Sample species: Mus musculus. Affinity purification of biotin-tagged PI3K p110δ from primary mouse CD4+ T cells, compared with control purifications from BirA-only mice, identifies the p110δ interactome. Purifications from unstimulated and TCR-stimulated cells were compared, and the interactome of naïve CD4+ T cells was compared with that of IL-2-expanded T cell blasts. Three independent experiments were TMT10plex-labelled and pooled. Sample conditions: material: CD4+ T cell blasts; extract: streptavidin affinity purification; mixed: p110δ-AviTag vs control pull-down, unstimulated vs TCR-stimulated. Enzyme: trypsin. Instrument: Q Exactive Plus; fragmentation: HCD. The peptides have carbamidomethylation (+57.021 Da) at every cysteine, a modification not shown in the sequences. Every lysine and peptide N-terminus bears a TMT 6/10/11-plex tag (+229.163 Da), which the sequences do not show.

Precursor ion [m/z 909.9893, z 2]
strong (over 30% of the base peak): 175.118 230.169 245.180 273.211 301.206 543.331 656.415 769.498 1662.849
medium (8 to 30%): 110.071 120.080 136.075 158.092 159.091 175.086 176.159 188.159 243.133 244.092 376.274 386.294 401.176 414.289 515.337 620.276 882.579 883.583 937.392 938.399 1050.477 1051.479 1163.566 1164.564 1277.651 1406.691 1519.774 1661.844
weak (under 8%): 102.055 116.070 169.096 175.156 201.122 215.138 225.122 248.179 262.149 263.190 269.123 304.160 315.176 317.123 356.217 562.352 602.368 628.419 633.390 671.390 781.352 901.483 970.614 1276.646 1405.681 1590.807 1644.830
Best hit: AIEILISTEW[+15.9949]NER (leaning)
Fragment annotation:
102.055: immonium E
158.092: y1-NH3
159.091: immonium W
175.118: y1
201.122: internal-IS
215.138: internal-IE-CO
225.122: internal-IE-H2O
230.169: whole tag
243.133: internal-IE
244.092: internal-NE
273.211: a1
301.206: b1
304.160: y2
317.123: internal-W[+15.9949]N
356.217: internal-IEI
386.294: a2
401.176: y3-NH3
414.289: b2
515.337: a3
543.331: b3
620.276: y4
628.419: a4
656.415: b4
769.498: b5
882.579: b6
901.483: prec-NH3^2
937.392: y7
1050.477: y8
1163.566: y9
1276.646: y10
1405.681: y11